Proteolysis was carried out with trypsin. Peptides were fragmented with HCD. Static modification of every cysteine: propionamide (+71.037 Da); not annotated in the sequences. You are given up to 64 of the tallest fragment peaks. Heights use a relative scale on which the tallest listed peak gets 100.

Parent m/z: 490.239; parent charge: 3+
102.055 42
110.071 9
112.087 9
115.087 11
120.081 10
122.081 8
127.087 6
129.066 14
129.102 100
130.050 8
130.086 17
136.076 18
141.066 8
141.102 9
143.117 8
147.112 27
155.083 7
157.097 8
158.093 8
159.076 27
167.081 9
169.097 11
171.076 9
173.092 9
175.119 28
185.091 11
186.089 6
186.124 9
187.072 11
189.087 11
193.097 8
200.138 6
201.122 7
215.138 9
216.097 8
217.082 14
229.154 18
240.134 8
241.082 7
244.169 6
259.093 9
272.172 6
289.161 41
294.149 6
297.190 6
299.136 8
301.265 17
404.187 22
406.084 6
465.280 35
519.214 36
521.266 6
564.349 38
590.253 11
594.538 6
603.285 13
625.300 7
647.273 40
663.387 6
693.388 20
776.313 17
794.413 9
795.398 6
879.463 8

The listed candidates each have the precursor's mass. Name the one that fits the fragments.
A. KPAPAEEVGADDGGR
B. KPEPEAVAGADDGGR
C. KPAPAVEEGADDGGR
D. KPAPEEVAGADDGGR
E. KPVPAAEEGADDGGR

C, which is KPAPAVEEGADDGGR. b and y ions matched in the spectrum: 9 for A, 7 for B, 12 for C, 8 for D and 10 for E.

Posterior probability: 0.99
Peak identities:
- Imm-E, 102.055
- y3, 289.161
- y7, 647.273
- b6, 564.349
- y5, 519.214
- b5, 465.280
- y1, 175.119
- y4, 404.187
- b7, 693.388
- y8, 776.313
- y6, 590.253
- Imm-R-NH3, 112.087
- b9, 879.463
- y1-NH3, 158.093
- internal APA, 240.134
- b3, 297.190